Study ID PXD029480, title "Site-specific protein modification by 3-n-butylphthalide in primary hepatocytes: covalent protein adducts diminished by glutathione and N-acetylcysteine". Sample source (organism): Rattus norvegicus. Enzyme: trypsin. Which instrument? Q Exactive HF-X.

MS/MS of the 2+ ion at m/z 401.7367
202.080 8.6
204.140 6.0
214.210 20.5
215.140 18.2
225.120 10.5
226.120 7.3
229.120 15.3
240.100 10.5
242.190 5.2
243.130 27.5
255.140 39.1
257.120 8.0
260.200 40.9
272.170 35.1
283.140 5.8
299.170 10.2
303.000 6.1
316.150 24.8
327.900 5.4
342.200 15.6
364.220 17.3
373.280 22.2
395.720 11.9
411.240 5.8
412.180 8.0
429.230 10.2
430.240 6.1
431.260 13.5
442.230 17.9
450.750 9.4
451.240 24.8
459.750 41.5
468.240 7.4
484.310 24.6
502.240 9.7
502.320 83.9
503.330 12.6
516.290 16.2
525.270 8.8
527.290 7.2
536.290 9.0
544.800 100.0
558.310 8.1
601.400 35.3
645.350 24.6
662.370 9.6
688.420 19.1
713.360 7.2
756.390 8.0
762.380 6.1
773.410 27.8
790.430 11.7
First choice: GGSVELLK
Reliability: very strong
Calculated mass: 801.4596 Da; Intensity explained: 34%; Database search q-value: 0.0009; Protein: Trifunctional enzyme subunit alpha, mitochondrial (Hadha, Q64428); Location: 613-620; Precursor neutral mass: 801.459 Da
Fragment matches: 260.200 = y2, 373.280 = y3, 502.320 = y4, 601.400 = y5, 688.420 = y6, 202.080 = b3, 484.310 = y4-H2O, 364.220 = y7-H2O++, 283.140 = b4-H2O, 412.180 = b5-H2O, 525.270 = b6-H2O, 316.150 = internal SVE, 342.200 = internal VEL, 429.230 = internal SVEL